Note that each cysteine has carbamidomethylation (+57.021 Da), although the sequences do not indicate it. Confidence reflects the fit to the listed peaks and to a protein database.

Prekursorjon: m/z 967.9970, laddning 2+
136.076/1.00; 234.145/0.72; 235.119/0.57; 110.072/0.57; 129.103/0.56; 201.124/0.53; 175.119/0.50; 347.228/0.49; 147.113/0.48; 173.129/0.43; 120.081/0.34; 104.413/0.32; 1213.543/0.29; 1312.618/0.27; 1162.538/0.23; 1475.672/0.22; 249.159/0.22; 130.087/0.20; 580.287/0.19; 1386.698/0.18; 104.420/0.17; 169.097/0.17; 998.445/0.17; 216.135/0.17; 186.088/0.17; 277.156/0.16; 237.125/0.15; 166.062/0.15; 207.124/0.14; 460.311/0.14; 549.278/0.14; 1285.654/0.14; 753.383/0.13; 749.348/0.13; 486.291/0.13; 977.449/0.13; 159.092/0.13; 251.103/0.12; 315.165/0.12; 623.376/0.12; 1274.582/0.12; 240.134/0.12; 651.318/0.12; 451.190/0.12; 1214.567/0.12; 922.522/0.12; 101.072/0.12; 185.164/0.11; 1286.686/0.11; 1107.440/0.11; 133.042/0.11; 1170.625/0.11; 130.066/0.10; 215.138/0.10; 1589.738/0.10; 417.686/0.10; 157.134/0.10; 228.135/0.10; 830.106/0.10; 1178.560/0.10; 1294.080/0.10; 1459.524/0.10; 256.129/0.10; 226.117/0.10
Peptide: SINPHTDFTAEVYILSK (confident)
Modified residues: none
Chemical formula: C88H135N21O28
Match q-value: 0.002
Protein's organism: Bordetella bronchiseptica
Measured neutral mass: 1933.979 Da
Order taken from the database: S1-I2, P4-H5, F8-T9, A10-E11
Fragment matches: 110.072 is H immonium, 120.081 is F immonium, 129.103 is y1-H2O+, 130.087 is y1-NH3+, 136.076 is Y immonium, 147.113 is y1+, 173.129 is a2+, 201.124 is b2+, 207.124 is int. PH-CO, 216.135 is y2-H2O+, 228.135 is int. IN, 234.145 is y2+, 235.119 is int. PH, 249.159 is int. YI-CO, 277.156 is int. YI, 315.165 is b3+, 347.228 is y3+, 451.190 is int. PHTD, 460.311 is y4+, 549.278 is b5+, 623.376 is y5+, 753.383 is y13-H2O++, 922.522 is y8+, 1170.625 is y10+, 1213.543 is b11+, 1285.654 is y11+, 1312.618 is b12+, 1386.698 is y12+, 1475.672 is b13+

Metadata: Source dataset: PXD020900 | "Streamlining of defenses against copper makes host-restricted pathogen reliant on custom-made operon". Sample species: Bordetella bronchiseptica. Recorded for this sample: material: cells; medium: Stainer-Scholte medium. The proteins underwent trypsin digestion. The data come from Q Exactive.